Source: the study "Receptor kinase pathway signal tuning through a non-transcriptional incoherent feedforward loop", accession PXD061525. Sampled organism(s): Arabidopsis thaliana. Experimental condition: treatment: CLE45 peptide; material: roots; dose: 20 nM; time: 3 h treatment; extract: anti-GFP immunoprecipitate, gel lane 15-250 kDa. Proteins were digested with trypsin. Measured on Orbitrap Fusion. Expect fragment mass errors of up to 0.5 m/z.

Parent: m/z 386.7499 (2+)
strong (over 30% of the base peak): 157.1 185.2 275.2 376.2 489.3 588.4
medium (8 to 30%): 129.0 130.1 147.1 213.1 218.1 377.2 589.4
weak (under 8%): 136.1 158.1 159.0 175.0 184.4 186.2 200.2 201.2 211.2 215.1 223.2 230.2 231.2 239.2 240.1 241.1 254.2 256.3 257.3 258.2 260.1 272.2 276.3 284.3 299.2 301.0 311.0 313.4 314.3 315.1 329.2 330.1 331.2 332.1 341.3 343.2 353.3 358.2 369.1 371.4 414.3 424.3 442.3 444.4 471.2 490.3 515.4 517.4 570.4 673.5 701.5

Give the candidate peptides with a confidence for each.
AIVITGAK (0.99)

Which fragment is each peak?
129.0: y1-H2O, 147.1: y1, 157.1: a2, 185.2: b2, 200.2: y2-H2O, 218.1: y2, 256.3: a3, 275.2: y3, 376.2: y4, 377.2: y4 isotope, 489.3: y5, 490.3: y5 isotope, 570.4: y6-H2O, 588.4: y6, 589.4: y6 isotope, 701.5: y7

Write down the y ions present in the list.
y1, y2, y3, y4, y5, y6 and y7.

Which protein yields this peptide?
Peroxisomal fatty acid beta-oxidation multifunctional protein MFP2 (MFP2, Q9ZPI5), residues 54 to 61; the same sequence is also encoded elsewhere (other genes: 3).

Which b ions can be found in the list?
b2.